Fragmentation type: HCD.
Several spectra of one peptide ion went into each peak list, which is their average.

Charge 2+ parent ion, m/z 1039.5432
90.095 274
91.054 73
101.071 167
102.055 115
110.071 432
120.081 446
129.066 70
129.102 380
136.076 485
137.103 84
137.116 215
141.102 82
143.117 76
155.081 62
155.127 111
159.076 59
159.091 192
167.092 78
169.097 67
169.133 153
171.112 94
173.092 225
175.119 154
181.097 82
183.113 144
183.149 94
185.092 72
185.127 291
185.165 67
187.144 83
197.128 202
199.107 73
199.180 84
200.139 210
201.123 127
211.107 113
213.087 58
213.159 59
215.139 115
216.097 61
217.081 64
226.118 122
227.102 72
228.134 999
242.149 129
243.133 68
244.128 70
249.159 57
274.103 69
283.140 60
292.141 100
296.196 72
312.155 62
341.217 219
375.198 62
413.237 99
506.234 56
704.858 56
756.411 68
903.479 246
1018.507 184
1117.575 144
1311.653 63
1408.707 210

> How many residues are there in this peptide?
Number of residues: 18.

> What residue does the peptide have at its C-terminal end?
That is arginine (R).

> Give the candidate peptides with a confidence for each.
1) INIIDTPGHVDFTIEVER[Label:13C(6)15N(4)] (very strong, 99%)

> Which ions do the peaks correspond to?
immonium E at 102.055; immonium H at 110.071; immonium F at 120.081; PG internal at 155.081; TP-CO internal at 171.112; TP-H2O internal at 181.097; y1 at 185.127; TI-CO internal at 187.144; TI-H2O internal at 197.128; TP internal at 199.107; a2 at 200.139; b2-NH3 at 211.107; TI internal at 215.139; DT internal at 217.081; b2 at 228.134; IE internal at 243.133; PGH internal at 292.141; b3 at 341.217; y3 at 413.237; PGHVD internal at 506.234; y12^2 at 704.858; y6 at 756.411; y7 at 903.479; y8 at 1018.507; y9 at 1117.575; y11 at 1311.653; y12 at 1408.707